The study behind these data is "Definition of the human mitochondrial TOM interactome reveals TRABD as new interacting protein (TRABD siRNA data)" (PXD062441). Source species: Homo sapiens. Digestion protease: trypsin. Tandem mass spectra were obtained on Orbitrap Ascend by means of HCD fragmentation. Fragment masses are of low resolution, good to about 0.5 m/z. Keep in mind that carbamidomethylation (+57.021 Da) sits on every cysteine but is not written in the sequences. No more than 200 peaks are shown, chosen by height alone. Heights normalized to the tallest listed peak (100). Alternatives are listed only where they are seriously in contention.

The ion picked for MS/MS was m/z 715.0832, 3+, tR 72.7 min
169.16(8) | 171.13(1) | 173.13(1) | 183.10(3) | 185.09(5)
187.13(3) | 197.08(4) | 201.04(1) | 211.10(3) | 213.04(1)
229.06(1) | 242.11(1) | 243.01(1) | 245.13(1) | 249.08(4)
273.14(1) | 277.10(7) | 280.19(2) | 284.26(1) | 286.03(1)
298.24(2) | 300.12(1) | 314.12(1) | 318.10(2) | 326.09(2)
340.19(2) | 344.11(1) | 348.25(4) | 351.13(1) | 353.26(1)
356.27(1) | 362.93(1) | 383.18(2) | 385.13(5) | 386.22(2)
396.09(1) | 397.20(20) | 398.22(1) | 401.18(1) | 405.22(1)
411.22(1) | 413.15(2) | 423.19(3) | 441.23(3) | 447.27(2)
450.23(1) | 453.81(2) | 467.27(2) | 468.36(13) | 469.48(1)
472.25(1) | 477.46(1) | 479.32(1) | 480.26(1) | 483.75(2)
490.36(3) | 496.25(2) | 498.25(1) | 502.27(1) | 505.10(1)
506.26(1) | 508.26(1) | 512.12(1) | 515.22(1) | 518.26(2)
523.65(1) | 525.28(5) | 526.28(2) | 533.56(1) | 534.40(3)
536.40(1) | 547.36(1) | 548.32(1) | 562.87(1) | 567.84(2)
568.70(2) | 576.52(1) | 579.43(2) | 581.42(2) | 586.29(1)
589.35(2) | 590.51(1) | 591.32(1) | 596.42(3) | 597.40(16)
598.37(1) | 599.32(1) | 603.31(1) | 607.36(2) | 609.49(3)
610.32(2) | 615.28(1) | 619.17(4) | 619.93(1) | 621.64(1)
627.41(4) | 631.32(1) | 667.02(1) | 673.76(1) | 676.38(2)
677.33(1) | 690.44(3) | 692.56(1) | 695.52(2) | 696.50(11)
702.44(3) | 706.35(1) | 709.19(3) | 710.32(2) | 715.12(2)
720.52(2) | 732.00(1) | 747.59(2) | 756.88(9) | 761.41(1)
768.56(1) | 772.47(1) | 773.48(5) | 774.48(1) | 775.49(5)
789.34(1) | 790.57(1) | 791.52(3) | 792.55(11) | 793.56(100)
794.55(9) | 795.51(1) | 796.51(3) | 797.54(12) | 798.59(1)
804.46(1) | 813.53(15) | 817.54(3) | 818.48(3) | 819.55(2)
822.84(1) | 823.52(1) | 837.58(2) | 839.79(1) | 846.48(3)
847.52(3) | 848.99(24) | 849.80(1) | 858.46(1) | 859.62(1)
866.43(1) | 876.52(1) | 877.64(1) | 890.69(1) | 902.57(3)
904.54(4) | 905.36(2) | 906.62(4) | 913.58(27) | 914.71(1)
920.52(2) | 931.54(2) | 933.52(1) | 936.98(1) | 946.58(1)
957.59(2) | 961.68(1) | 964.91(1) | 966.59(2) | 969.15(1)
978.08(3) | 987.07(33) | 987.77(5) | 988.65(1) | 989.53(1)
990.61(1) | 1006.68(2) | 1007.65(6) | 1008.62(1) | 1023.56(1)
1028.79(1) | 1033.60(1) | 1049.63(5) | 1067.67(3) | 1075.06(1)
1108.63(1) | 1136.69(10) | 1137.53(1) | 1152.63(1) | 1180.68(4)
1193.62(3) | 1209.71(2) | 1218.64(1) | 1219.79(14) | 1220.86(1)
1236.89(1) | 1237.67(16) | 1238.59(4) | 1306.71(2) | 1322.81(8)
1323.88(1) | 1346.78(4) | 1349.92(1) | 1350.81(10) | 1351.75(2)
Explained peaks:
y1	185.09
y4	468.36
y5	597.40
y6	696.50
y7	793.56
y7^2+	397.20
y8	906.62
y12	1346.78
y13^2+	756.88
y14^2+	813.53
y15^2+	848.99
y16^2+	913.58
y17^2+	987.07
b7	797.54
b11	1237.67
b12	1350.81
y5-18	579.43
y7-18	775.49
b11-18	1219.79
a12	1322.81
y10 or b10	1136.69
y4 isotope	469.48
y5 isotope	598.37
y7 isotope	794.55
b7 isotope	798.59
b11-18 isotope	1220.86
b11 isotope	1238.59
b12 isotope	1351.75
Shortlist:
- GIFEALR(+10.01)PLETLPVEGLIR(+10.01) (firm)
Formula: C86[13C]12H163N17[15N]8O27
Monoisotopic mass: 2142.2316 Da
Explained intensity: 54%
Backbone bonds with an ion: 12 of 18
Protein: Cytoplasmic dynein 1 heavy chain 1 (DYNC1H1, Q14204)
Neutral mass: 2142.228 Da
Order not fixed by the main ion series: G1-I2, P8-T11, G16-I18